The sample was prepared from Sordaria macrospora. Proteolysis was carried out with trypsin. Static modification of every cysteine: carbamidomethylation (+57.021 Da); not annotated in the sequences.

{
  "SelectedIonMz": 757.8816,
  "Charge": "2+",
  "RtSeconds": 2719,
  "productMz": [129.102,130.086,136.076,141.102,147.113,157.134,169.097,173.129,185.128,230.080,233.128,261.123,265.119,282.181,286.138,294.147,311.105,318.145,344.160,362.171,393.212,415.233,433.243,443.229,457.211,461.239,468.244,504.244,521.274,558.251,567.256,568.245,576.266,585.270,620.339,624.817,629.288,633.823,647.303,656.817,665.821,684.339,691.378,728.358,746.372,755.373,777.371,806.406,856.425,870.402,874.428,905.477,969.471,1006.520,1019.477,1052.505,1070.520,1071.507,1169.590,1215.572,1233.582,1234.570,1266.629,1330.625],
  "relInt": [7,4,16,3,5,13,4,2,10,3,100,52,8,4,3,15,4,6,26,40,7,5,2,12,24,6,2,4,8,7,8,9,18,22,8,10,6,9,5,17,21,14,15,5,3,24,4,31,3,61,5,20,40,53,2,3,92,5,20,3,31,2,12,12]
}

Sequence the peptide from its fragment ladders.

For precursor m/z 757.8816 and charge 2+: neutral mass 1513.749 Da.

From the C-terminus, the y series, with water plus one proton (19.018) as its origin:
y1 147.113: +128.095 = K
y2 294.147: +147.034 = M(+15.99)
y3 457.211: +163.064 = Y
y4 585.270: +128.059 = Q
y5 684.339: +99.069 = V
y6 755.373: +71.034 = A
y7 870.402: +115.029 = D
y8 969.471: +99.069 = V
y9 1070.520: +101.049 = T
y10 1233.582: +163.062 = Y
y11 1330.625: +97.043 = P
Interval from the last y ion to the full peptide (MH+): 184.13 = a gap that fits A + L/I (order open)

b series, read from the N-terminus, beginning at a proton (1.007):
b2 185.128: +184.121 = a gap that fits A + L/I (order open)
b3 282.181: +97.053 = P

These steps get as far as [184.121 Da]PYTVDAVQYM[+15.9949]K, leaving the gaps open.

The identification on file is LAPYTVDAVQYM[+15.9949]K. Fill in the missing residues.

The gap of 184.121 is LA, calculated 184.121.
Peptide mass: 1513.749 Da (calculated).

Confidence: firm, 99%
Fragment assignments: 233.128 [internal-PY-CO] | 1070.520 [y9] | 870.402 [y7] | 1006.520 [y9-CH4SO] | 261.123 [internal-PY] | 969.471 [y8] | 362.171 [internal-PYT] | 1233.582 [y10] | 806.406 [y7-CH4SO] | 344.160 [internal-PYT-H2O] | 755.373 [y6] | 457.211 [y3] | 585.270 [y4] | 665.821 [y11^2] | 905.477 [y8-CH4SO] | 1169.590 [y10-CH4SO] | 576.266 [internal-PYTVD] | 656.817 [y11-H2O^2] | 136.076 [imm. Y] | 294.147 [y2] | 691.378 [y6-CH4SO] | 684.339 [y5] | 157.134 [a2] | 1266.629 [y11-CH4SO] | 1330.625 [y11] | 185.128 [b2] | 633.823 [y11-CH4SO^2] | 568.245 [y4-NH3] | 620.339 [y5-CH4SO] | 521.274 [y4-CH4SO] | 567.256 [y4-H2O] | 265.119 [internal-YT] | 129.102 [y1-H2O] | 393.212 [y3-CH4SO] | 461.239 [internal-PYTV] | 147.113 [y1] | 647.303 [internal-PYTVDA] | 282.181 [b3] | 130.086 [y1-NH3] | 311.105 [internal-YM[+15.9949]] | 169.097 [internal-AP] | 141.102 [internal-AP-CO] | 1215.572 [y10-H2O] | 1052.505 [y9-H2O] | 286.138 [internal-VDA]